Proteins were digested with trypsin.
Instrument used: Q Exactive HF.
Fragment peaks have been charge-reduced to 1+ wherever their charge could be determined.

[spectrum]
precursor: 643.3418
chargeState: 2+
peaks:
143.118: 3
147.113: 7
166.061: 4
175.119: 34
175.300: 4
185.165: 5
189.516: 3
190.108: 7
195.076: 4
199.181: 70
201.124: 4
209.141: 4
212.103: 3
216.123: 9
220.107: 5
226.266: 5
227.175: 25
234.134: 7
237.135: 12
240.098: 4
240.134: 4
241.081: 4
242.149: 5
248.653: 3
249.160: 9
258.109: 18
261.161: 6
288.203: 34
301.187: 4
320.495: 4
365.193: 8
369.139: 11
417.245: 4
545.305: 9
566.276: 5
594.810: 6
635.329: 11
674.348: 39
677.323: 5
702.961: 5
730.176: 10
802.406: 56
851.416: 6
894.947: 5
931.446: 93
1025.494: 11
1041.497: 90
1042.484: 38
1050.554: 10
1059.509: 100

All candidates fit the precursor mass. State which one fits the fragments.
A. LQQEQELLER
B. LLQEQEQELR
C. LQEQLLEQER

B = LLQEQEQELR.

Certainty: almost certain, 99%
Peak annotations: {"y1": 175.119, "a2": 199.181, "b2": 227.175, "QE-H2O internal": 240.098, "LQ internal": 242.149, "QE internal": 258.109, "y2": 288.203, "y3": 417.245, "y4": 545.305, "y5": 674.348, "y6": 802.406, "y7": 931.446, "y8-H2O": 1041.497, "y8-NH3": 1042.484, "y8": 1059.509}